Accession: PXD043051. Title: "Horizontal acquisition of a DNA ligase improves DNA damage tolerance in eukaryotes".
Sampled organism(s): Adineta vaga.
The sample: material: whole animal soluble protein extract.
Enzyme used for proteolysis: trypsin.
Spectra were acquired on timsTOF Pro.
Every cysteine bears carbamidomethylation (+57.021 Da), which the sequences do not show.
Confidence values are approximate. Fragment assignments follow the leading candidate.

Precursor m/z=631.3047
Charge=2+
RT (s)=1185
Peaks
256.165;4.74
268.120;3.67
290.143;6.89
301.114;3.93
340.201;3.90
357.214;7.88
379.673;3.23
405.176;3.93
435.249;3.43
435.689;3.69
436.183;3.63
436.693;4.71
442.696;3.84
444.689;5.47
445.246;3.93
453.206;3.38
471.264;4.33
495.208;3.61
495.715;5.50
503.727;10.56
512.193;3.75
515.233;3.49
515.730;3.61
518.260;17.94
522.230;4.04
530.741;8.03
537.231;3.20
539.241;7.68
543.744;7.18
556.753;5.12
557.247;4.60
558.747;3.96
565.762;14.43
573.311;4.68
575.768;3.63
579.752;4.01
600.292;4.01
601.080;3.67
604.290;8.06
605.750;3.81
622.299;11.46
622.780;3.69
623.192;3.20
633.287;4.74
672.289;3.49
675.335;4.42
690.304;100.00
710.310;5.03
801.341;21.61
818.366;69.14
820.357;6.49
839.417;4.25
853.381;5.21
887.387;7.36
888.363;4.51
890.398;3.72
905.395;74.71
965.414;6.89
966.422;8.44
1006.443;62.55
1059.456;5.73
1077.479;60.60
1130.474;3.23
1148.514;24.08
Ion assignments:
ion	m/z
y6	690.30
y8	905.40
y7	818.37
y9	1006.44
y10	1077.48
y11	1148.51
y7-NH3	801.34
y4	518.26
y11-H2O++	565.76
precursor-H2O++	622.30
y9++	503.73
y10-NH3++	530.74
b4	357.21
y10++	539.24
y8-H2O	887.39
y2	290.14
y10-H2O	1059.46
y8-NH3++	444.69
b3	256.17
y5	633.29
y8-NH3	888.36
b9-H2O	839.42
internal QGD	301.11
y3	405.18
precursor-NH3++	622.78
y9-NH3++	495.21
y6-H2O	672.29
y8++	453.21
First choice: IAATSQGDLDDR [0.99]
Intensity explained: 78%
Precursor neutral mass: 1260.595 Da
Peptide ends: one end was not made by the enzyme
Residues the ladder does not order: D11-R12